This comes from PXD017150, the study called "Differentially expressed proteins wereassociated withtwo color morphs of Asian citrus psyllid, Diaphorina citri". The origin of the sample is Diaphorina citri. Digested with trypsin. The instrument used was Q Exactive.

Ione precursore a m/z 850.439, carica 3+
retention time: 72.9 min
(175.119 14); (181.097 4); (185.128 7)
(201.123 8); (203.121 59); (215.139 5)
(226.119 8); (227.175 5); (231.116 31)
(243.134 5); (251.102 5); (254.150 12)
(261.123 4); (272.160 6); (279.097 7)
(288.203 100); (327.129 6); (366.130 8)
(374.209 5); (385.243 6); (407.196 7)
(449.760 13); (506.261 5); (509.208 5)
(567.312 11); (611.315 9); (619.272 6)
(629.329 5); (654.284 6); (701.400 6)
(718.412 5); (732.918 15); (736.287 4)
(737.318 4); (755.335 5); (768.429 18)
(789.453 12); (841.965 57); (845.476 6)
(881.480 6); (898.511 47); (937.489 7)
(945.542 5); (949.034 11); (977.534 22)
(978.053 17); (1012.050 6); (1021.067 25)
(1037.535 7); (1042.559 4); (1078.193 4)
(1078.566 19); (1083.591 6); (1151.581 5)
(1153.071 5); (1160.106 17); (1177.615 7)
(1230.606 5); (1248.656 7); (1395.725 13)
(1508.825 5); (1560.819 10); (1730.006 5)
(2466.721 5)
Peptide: MVYDSGTIFAPQILDIRPEDLR
Est. probability: 99%
Modified residues: none | Formula: C114H181N29O35S | Theoretical neutral mass: 2548.2996 Da | Backbone bonds with an ion: 12 of 21 | Residues the ladder does not order: M1-V2, T7-I8, P11-D15, I16-R17, P18-D20
Peak assignments: 175.119 = y1; 203.121 = a2; 215.139 = int(TI); 226.119 = int(PQ); 227.175 = int(IL); 231.116 = b2; 251.102 = int(YD-CO); 254.150 = int(GTI-H2O); 272.160 = int(GTI); 279.097 = int(YD); 288.203 = y2; 366.130 = int(YDS); 449.760 = y7 2+; 509.208 = b4; 567.312 = int(PQILD); 611.315 = y5-H2O; 629.329 = y5; 732.918 = y12 2+; 736.287 = b7-H2O; 768.429 = y13 2+; 841.965 = y14 2+; 881.480 = y7-NH3; 898.511 = y7; 949.034 = y16 2+; 977.534 = y17 2+; 1012.050 = y18-H2O 2+; 1021.067 = y18 2+; 1078.566 = y19 2+; 1151.581 = y20-NH3 2+; 1160.106 = y20 2+